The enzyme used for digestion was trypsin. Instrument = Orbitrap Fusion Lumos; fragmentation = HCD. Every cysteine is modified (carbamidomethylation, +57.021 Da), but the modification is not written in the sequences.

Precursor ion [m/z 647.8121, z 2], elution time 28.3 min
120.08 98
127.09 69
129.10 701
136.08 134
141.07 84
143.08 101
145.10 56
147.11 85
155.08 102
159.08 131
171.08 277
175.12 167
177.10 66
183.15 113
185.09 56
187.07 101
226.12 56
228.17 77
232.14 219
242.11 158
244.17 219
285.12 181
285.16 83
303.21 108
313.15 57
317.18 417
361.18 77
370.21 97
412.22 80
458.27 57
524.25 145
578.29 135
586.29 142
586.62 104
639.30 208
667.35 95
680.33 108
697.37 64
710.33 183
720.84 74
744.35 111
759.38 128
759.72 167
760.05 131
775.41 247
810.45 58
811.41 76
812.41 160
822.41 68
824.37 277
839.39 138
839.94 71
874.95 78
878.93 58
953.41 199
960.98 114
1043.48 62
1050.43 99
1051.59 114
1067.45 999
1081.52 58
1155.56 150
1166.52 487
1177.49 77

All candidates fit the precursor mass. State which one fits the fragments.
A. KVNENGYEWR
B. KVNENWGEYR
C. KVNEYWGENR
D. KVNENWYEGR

D fits best. Counting the matched b and y ions gives 7 for A, 8 for B, 6 for C and 10 for D.

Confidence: very strong
Annotated peaks: 136.08: imm Y, 175.12: y_1, 228.17: b_2, 232.14: y_2, 361.18: y_3, 524.25: y_4, 639.30: p-17^2, 710.33: y_5, 824.37: y_6, 953.41: y_7, 1050.43: y_8-17, 1067.45: y_8, 1166.52: y_9